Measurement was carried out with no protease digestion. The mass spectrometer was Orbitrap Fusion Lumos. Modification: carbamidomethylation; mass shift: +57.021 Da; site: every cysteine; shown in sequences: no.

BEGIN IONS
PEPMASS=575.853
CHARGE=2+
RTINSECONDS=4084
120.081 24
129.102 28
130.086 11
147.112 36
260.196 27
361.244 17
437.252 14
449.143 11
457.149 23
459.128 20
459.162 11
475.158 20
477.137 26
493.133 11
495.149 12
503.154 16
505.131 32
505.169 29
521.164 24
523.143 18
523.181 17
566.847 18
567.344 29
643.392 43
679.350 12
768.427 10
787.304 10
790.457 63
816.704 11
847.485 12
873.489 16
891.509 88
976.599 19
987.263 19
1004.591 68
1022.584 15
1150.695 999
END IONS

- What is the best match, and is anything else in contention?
  1. KISWKTFLK (90%)

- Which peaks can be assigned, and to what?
  precursor	1150.695
b7	891.509
b8	1004.591
b5	643.392
y1	147.112
precursor-NH3++	567.344
y1-H2O	129.102
y2	260.196
Imm-F	120.081
a8	976.599
precursor-H2O++	566.847
b7-H2O	873.489
b7-H2O++	437.252
y1-NH3	130.086

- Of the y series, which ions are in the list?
  y1 and y2.

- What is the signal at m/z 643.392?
  The peak at m/z 643.392 comes from b5, that is, the first 5 residues (KISWK), charge 1+.

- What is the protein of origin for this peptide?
  THO complex subunit 1 (THOC1, Q96FV9), residues 254 to 262.